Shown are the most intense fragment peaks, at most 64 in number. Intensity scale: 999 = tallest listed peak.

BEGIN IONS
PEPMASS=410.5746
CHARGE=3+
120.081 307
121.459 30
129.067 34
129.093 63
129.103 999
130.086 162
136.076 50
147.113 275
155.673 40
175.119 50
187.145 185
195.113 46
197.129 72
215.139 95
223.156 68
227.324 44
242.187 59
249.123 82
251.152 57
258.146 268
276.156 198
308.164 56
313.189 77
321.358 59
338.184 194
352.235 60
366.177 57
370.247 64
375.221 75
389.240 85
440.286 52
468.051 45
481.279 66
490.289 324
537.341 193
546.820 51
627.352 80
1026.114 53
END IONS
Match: KLQQELTIEK - confident
Mods: none
Elemental formula: C54H96N14O18
Monoisotopic mass: 1228.7027 Da
Cleavages seen: 7 of 9
Protein match: ATP-dependent RNA helicase SUV3 homolog, mitochondrial (LOC113507685, A0A7E5WZT4)
Organism: Trichoplusia ni
Measured neutral mass: 1228.702 Da
Identified fragments:
129.103,y1-H2O
130.086,y1-NH3
147.113,y1
242.187,b2
258.146,y2-H2O
276.156,y2
352.235,b3-H2O
370.247,b3
389.240,y3
481.279,b4-NH3
490.289,y4
627.352,b5

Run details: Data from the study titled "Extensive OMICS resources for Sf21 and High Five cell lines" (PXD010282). Species listed for the study: Spodoptera frugiperda and Trichoplusia ni. Sample conditions: strain: High Five; material: cells; extract: tryptic peptides, high pH reversed-phase prefractionated; method: MaxQuant Andromeda peak list, HCD FTMS. The peptides result from digestion with trypsin. Fragments with a clear isotope pattern were recalculated as singly charged ions.